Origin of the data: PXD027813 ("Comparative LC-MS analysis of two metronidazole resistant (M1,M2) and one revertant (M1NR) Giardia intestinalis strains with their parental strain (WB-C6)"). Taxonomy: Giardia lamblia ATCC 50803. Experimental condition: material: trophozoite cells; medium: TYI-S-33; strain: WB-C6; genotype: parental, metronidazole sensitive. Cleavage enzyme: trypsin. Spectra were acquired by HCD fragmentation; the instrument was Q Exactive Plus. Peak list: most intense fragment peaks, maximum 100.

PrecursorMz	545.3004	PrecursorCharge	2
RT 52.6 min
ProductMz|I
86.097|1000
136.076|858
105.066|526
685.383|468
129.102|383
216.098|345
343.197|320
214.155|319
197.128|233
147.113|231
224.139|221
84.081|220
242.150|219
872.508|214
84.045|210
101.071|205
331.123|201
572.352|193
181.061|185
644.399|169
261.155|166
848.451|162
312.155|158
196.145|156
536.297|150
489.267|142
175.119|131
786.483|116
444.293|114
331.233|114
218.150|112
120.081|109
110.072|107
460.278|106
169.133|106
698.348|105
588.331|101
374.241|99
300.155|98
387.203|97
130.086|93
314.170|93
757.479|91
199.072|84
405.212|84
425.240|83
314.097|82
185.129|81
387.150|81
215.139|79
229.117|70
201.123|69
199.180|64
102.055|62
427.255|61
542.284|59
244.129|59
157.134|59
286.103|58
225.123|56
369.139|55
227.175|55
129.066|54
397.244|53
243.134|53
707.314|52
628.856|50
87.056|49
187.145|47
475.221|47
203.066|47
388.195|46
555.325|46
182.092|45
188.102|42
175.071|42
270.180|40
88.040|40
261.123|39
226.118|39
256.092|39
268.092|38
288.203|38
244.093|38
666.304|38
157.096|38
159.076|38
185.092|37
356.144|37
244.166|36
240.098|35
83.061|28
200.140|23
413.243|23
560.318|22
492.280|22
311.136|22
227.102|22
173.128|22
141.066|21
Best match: QLYPVDINK
P(correct): 99%
Other candidates: n/a
Modified residues: none | Calculated mass: 1088.5866 Da | Precursor mass error: -0.3 ppm | Explained intensity: 56% | Cleavages seen: 7 of 8 | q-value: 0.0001 | Neutral mass: 1088.586 Da | Order not fixed by the main ion series: Q1-L2
Peak annotations: 147.113: y1 +K | 261.155: y2 +N | 374.241: y3 +I | 489.267: y4 +D | 588.331: y5 +V | 685.383: y6 +P | 343.197: y6 2+ | 848.451: y7 +Y | 242.150: b2 +QL | 405.212: b3 +Y | 129.102: y1-H2O | 130.086: y1-NH3 | 244.129: y2-NH3 | 224.139: b2-H2O | 225.123: b2-NH3 | 387.203: b3-H2O | 698.348: b6-H2O | 101.071: a1 | 214.155: a2 | 536.297: p-H2O 2+ | 169.133: int(PV-CO) | 197.128: int(PV) | 201.123: int(DI-CO) | 229.117: int(DI) | 261.123: int(YP) | 312.155: int(PVD) | 425.240: int(PVDI) | 475.221: int(YPVD) | 84.045: immonium Q-NH3 | 84.081: immonium K-NH3 | 86.097: immonium L/I | 87.056: immonium N | 88.040: immonium D | 136.076: immonium Y